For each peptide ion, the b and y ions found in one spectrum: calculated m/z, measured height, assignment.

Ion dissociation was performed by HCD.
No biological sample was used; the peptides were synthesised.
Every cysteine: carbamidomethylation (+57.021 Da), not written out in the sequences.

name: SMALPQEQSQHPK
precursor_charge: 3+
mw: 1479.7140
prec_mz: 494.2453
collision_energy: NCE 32
masses: [147.113,219.080,244.166,255.145,290.117,381.224,403.201,500.254,509.283,539.767,596.309,596.315,697.348,724.374,853.416,981.475,1078.528]
heights: [22,23,16,1,18,5,3,8,2,100,7,7,2,3,23,1,13]
annotation: ["y1","b2","y2","y4 2+","b3","y3","b4","b5","y4","y9 2+","y10 2+","y5","y12 2+","y6","y7","y8","y9"]

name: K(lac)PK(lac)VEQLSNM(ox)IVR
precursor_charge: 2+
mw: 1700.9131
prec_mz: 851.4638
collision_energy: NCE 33
masses: [175.119,274.187,298.176,368.195,498.292,597.361,735.382,751.406,848.466,854.462,976.524,1105.567,1204.635,1404.752,1501.804]
heights: [100,6,32,14,65,16,10,25,10,4,12,33,21,11,9]
annotation: ["y1","y2","b2","y6 2+","b3","b4","y6","y12 2+","y7","b6","y8","y9","y10","y11","y12"]

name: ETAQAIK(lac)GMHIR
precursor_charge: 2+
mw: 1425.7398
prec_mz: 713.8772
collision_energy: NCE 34
masses: [175.119,231.098,288.203,302.135,407.224,407.719,425.262,430.193,463.766,499.284,501.230,556.302,563.313,598.832,613.324,614.314,813.440,814.430,926.524,997.561,1002.492,1125.620,1139.551,1196.657,1252.635]
heights: [22,12,19,5,6,2,19,8,5,4,11,9,2,3,80,19,100,36,73,92,3,26,3,18,1]
annotation: ["y1","b2","y2","b3","y6 2+","b7 2+","y3","b4","y7 2+","y8 2+","b5","y4","y9 2+","y10 2+","y5","b6","y6","b7","y7","y8","b9","y9","b10","y10","b11"]

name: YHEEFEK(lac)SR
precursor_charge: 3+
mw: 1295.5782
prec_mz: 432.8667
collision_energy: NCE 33
masses: [175.119,231.637,262.151,280.111,301.130,430.172,462.267,559.215,591.310,706.283,738.378,835.326,996.463]
heights: [25,6,73,1,77,50,100,43,43,12,3,4,1]
annotation: ["y1","y3 2+","y2","b4 2+","b2","b3","y3","b4","y4","b5","y5","b6","y7"]

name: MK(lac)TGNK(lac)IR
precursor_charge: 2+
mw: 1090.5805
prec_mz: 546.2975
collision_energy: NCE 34
masses: [175.119,288.203,332.164,402.700,433.212,480.777,488.319,602.362,659.383,760.431,804.392,960.547]
heights: [10,3,15,1,5,4,3,3,27,100,1,15]
annotation: ["y1","y2","b2","b6 2+","b3","y7 2+","y3","y4","y5","y6","b6","y7"]

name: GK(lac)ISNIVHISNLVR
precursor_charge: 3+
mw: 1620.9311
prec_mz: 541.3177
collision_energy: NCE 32
masses: [175.119,258.145,274.187,351.219,371.229,387.271,419.748,458.261,469.283,501.314,525.825,572.304,582.846,588.346,618.341,626.362,674.883,682.904,685.388,701.430,838.489,937.558,1050.642,1164.685]
heights: [20,100,3,1,12,1,38,1,17,6,5,2,10,38,3,73,6,81,3,40,57,35,3,1]
annotation: ["y1","b2","y2","y6 2+","b3","y3","y7 2+","b4","y8 2+","y4","y9 2+","b5","y10 2+","y5","b11 2+","y11 2+","b12 2+","y12 2+","b6","y6","y7","y8","y9","y10"]

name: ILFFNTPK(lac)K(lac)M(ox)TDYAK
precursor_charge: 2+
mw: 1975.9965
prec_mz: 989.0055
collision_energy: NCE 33
masses: [147.113,218.150,227.175,374.244,381.213,496.240,597.288,621.308,744.323,880.434,944.439,1144.555,1241.608,1342.656,1456.699]
heights: [18,15,100,30,22,6,13,20,18,23,21,9,65,16,12]
annotation: ["y1","y2","b2","b3","y3","y4","y5","y9 2+","y6","b13 2+","y7","y8","y9","y10","y11"]

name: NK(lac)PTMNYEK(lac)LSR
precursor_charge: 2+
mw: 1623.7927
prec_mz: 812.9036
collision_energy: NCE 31
masses: [175.119,262.151,315.166,375.235,412.219,513.267,575.351,607.298,644.307,655.824,682.332,704.394,755.882,758.350,867.457,981.500,1112.541,1213.588,1310.641]
heights: [70,10,97,12,3,2,15,1,2,10,3,24,3,3,27,10,13,8,100]
annotation: ["y1","y2","b2","y3","b3","b4","y4","y9 2+","b5","y10 2+","b10 2+","y5","y11 2+","b6","y6","y7","y8","y9","y10"]

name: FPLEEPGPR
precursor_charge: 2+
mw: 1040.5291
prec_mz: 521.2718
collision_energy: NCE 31
masses: [175.119,213.627,245.128,272.172,358.213,426.246,447.738,487.255,555.289,616.298,684.331,713.350,797.415,867.425,894.468]
heights: [17,1,32,6,4,73,100,3,40,6,67,3,80,1,25]
annotation: ["y1","y4 2+","b2","y2","b3","y4","y8 2+","b4","y5","b5","y6","b6","y7","b8","y8"]

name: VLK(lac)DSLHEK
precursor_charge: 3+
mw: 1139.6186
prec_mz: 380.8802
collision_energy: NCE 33
masses: [147.113,207.111,213.160,263.653,264.655,276.155,307.169,364.682,413.214,413.276,464.740,521.282,526.298,528.303,613.330,615.335,728.357,928.473]
heights: [27,5,8,2,1,23,3,4,88,4,21,5,17,2,51,5,100,43]
annotation: ["y1","y3 2+","b2","y4 2+","b4 2+","y2","y5 2+","y6 2+","y3","b3","y7 2+","y8 2+","y4","b4","y5","b5","y6","y7"]

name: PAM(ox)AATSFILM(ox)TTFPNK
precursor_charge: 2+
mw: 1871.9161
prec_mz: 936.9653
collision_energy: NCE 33
masses: [147.113,169.097,261.156,316.133,358.208,387.170,458.207,505.277,559.254,606.325,707.372,854.408,906.439,967.492,1227.644,1314.676,1415.724,1486.761,1557.798]
heights: [11,28,14,90,100,48,23,29,9,8,19,15,15,17,8,14,58,9,10]
annotation: ["y1","b2","y2","b3","y3","b4","b5","y4","b6","y5","y6","y7","b9","y8","y10","y11","y12","y13","y14"]

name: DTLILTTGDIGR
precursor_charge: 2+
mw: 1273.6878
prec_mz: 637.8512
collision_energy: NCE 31
masses: [175.119,217.082,232.140,330.166,345.224,360.188,517.273,556.334,618.321,719.368,758.429,815.451,832.452,945.536,1058.620]
heights: [50,42,14,54,46,12,20,1,28,100,3,10,92,29,7]
annotation: ["y1","b2","y2","b3","y3","y7 2+","y5","b5","y6","y7","b7","b8","y8","y9","y10"]

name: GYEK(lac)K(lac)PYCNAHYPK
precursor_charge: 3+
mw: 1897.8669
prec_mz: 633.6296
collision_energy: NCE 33
masses: [147.113,221.092,244.166,272.648,350.135,365.188,407.229,424.213,544.288,550.251,615.325,729.368,750.367,847.420,1492.653]
heights: [26,46,100,1,8,2,33,3,11,16,9,16,9,3,5]
annotation: ["y1","b2","y2","y4 2+","b3","y6 2+","y3","b6 2+","y4","b4","y5","y6","b5","b6","b11"]